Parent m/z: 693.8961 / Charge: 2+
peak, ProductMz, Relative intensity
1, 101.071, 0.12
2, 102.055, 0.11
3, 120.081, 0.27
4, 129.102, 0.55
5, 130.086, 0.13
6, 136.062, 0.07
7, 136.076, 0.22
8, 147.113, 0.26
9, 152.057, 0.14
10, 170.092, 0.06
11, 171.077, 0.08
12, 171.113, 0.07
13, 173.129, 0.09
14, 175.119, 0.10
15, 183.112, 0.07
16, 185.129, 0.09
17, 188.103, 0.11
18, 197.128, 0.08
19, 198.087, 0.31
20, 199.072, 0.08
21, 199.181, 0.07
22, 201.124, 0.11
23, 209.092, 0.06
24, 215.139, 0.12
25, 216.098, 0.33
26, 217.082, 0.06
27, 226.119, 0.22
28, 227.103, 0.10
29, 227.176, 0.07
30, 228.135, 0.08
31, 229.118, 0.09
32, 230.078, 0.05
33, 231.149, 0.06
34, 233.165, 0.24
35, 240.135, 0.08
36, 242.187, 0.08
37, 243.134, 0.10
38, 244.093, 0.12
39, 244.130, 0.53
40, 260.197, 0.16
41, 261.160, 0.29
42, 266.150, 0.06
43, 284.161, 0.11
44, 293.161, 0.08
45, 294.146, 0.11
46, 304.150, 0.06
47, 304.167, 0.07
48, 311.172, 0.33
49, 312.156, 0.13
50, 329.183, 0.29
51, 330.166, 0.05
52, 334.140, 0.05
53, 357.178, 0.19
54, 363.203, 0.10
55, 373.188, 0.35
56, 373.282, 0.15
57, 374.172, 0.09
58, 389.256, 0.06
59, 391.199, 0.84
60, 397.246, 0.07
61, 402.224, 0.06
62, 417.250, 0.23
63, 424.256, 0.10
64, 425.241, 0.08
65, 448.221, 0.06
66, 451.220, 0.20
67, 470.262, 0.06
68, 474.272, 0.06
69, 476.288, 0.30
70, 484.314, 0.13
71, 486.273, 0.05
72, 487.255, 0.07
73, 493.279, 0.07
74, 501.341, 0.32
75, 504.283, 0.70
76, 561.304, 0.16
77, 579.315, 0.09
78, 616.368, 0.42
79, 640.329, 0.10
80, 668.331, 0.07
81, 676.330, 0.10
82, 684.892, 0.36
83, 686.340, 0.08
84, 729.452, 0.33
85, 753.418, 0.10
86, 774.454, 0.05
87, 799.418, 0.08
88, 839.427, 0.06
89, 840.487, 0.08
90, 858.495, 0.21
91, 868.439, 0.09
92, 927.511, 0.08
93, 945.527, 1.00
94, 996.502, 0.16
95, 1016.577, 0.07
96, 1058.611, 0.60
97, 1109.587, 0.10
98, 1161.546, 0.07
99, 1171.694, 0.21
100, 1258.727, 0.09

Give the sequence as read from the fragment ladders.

Precursor m/z = 693.8961, charge = 2+, neutral mass = 1385.778 Da.

y series, reading in from the C-terminus, initial value water plus a proton (19.018):
y1 147.113: +128.095 = K
y2 260.197: +113.084 = L/I
y3 373.282: +113.085 = L/I
y4 501.341: +128.059 = Q
y5 616.368: +115.027 = tentatively D
y6 729.452: +113.084 = L/I
y7 858.495: +129.043 = E
y8 945.527: +87.032 = S
y9 1058.611: +113.084 = L/I
y10 1171.694: +113.083 = L/I
y11 1258.727: +87.033 = S
Difference between MH+ and the last y ion: 128.06 = Q

Starting from a proton (1.007), the b series reads from the N-terminus:
b2 216.098: +215.091 = a gap that could be N + T, or Q + S
b3 329.183: +113.085 = L/I

Result: QSLLSEL<115.027>QLLK, incomplete where a mass is shown. L is written for L/I.

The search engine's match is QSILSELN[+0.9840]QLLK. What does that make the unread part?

- N[+0.9840]: calculated 115.027, observed 115.027
The peptide's calculated mass is 1385.777 Da.

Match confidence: 0.98
Peak assignments:
| m/z | ion |
|---|---|
| 101.071 | a1 |
| 102.055 | immonium E |
| 129.102 | y1-18 |
| 130.086 | y1-17 |
| 147.113 | y1 |
| 173.129 | int(SI-28) |
| 183.112 | int(SI-18) |
| 188.103 | a2 |
| 198.087 | b2-18 |
| 199.072 | b2-17 |
| 199.181 | int(IL-28) |
| 201.124 | int(SI) |
| 215.139 | int(EL-28) |
| 216.098 | b2 |
| 217.082 | int(SE) |
| 227.176 | int(IL) |
| 229.118 | int(LN[+0.9840]) |
| 242.187 | y2-18 |
| 243.134 | int(EL) |
| 244.093 | int(N[+0.9840]Q) |
| 260.197 | y2 |
| 311.172 | b3-18 |
| 312.156 | b3-17 |
| 329.183 | b3 |
| 330.166 | int(LSE) |
| 357.178 | int(LN[+0.9840]Q) |
| 373.282 | y3 |
| 424.256 | b4-18 |
| 425.241 | b4-17 |
| 470.262 | int(LN[+0.9840]QL) |
| 484.314 | y4-17 |
| 501.341 | y4 |
| 616.368 | y5 |
| 640.329 | b6-18 |
| 684.892 | precursor-18(2+) |
| 729.452 | y6 |
| 753.418 | b7-18 |
| 840.487 | y7-18 |
| 858.495 | y7 |
| 868.439 | b8-18 |
| 927.511 | y8-18 |
| 945.527 | y8 |
| 996.502 | b9-18 |
| 1058.611 | y9 |
| 1109.587 | b10-18 |
| 1171.694 | y10 |
| 1258.727 | y11 |